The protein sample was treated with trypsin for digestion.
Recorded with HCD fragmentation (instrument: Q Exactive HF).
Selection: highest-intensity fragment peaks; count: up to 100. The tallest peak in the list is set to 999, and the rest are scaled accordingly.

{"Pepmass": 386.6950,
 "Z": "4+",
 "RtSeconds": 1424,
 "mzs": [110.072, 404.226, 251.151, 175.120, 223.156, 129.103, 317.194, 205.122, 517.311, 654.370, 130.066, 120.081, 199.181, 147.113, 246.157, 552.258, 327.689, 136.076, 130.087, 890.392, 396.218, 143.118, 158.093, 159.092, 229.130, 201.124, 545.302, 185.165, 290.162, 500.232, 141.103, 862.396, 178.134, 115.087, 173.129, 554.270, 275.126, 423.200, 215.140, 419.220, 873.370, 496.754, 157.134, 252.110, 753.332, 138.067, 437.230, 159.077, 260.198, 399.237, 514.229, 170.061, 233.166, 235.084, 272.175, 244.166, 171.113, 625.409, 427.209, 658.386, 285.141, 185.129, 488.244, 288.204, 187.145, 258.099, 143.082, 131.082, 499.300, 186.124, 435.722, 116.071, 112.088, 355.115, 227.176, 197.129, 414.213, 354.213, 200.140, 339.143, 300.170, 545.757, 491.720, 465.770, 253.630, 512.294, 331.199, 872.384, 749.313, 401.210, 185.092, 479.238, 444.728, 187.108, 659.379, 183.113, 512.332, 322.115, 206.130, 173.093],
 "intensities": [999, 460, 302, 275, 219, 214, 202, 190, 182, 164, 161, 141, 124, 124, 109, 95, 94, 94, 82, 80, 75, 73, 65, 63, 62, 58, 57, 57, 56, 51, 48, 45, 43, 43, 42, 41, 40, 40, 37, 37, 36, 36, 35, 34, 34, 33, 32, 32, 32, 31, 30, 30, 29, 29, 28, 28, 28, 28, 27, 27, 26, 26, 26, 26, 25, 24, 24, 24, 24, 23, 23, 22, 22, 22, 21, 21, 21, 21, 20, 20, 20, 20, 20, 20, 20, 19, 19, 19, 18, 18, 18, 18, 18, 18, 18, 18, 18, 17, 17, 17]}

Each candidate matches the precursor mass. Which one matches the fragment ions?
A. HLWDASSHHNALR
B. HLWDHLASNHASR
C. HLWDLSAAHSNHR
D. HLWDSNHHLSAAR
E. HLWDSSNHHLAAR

Answer: D
Ion matches (b and y): 7 for A, 6 for B, 6 for C, 16 for D and 8 for E.

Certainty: 0.99
Interpreted peaks: 110.072 immonium H | 112.088 immonium R-NH3 | 115.087 int(AA-CO) | 131.082 int(SA-CO) | 143.082 int(AA) | 158.093 y1-NH3 | 159.077 int(SA) | 159.092 immonium W | 173.129 int(LS-CO) | 175.120 y1 | 183.113 int(LS-H2O) | 201.124 int(LS) | 223.156 a2 | 229.130 y2-NH3 | 246.157 y2 | 251.151 b2 | 252.110 int(NH) | 275.126 int(HH) | 300.170 y3-NH3 | 317.194 y3 | 327.689 y6++ | 339.143 int(SNH) | 396.218 y7++ | 404.226 y4 | 419.220 b3-H2O | 437.230 b3 | 444.728 y8-NH3++ | 488.244 y9-NH3++ | 496.754 y9++ | 499.300 y5-H2O | 514.229 b8++ | 517.311 y5 | 545.757 y10-NH3++ | 552.258 b4 | 554.270 y10++ | 654.370 y6 | 753.332 b6 | 862.396 a7 | 872.384 b7-H2O | 873.370 b7-NH3 | 890.392 b7